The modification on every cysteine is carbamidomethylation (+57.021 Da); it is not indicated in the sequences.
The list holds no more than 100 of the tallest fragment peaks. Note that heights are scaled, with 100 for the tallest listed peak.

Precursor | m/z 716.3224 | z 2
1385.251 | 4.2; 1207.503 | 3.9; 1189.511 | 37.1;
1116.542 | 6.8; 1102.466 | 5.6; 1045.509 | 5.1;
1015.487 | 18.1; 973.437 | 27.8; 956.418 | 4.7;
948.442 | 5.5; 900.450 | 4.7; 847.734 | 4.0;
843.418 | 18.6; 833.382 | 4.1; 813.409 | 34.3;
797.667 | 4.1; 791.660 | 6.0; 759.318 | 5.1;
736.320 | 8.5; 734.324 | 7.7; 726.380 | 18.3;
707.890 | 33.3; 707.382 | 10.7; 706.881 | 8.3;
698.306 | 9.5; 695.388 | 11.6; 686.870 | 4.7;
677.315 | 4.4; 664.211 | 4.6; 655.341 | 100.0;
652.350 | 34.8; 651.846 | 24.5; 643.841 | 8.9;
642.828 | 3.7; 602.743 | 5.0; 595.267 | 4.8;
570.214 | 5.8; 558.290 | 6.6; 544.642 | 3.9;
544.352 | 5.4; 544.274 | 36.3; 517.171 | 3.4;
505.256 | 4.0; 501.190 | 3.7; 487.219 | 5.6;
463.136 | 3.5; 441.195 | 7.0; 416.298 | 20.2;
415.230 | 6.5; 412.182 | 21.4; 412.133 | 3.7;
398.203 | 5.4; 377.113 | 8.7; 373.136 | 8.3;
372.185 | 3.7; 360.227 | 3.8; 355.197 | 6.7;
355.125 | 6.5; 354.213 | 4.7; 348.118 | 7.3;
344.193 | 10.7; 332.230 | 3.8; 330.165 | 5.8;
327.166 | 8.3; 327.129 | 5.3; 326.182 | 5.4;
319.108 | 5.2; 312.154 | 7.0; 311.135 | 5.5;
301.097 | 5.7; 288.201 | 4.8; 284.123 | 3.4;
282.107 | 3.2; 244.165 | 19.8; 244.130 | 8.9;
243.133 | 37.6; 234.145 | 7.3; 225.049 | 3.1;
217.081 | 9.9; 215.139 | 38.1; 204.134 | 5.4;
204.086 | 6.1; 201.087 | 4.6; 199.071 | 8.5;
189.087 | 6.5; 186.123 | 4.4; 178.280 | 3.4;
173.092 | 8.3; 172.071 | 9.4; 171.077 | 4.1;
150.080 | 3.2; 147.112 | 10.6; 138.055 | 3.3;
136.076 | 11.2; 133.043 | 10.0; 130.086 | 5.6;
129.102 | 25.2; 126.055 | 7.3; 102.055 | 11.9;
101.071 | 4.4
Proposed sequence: LESECSAPGEQPK
Posterior probability: 0.99
Modified residues: only the fixed ones; Theoretical neutral mass: 1430.6348 Da; Precursor error: -3.1 ppm; Matched intensity: 47%; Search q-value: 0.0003
Peak annotations: imm(Q) at 101.071, imm(E) at 102.055, y1-H2O at 129.102, y1-NH3 at 130.086, imm(C(cam)) at 133.043, y1 at 147.112, a2 at 215.139, b2 at 243.133, y2 at 244.165, internal-PGE at 284.123, internal-CSA-H2O at 301.097, b3-H2O at 312.154, internal-CSA at 319.108, b3 at 330.165, y3-H2O at 354.213, y3-NH3 at 355.197, internal-SEC at 377.113, y8-H2O(2+) at 398.203, internal-PGEQ at 412.182, b4-H2O at 441.195, y9(2+) at 487.219, y5 at 558.290, y11(2+) at 595.267, y6 at 655.341, y7 at 726.380, y8 at 813.409, y9-NH3 at 956.418, y9 at 973.437, y10 at 1102.466, y11 at 1189.511

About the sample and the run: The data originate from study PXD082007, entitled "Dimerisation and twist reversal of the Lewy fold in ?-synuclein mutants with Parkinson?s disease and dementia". This sample is of Homo sapiens origin. Experimental condition: material: brain; extract: sarkosyl-insoluble fraction; method: label-free LC-MS/MS, Q Exactive Plus. For digestion, trypsin was used. Fragmentation technique: HCD.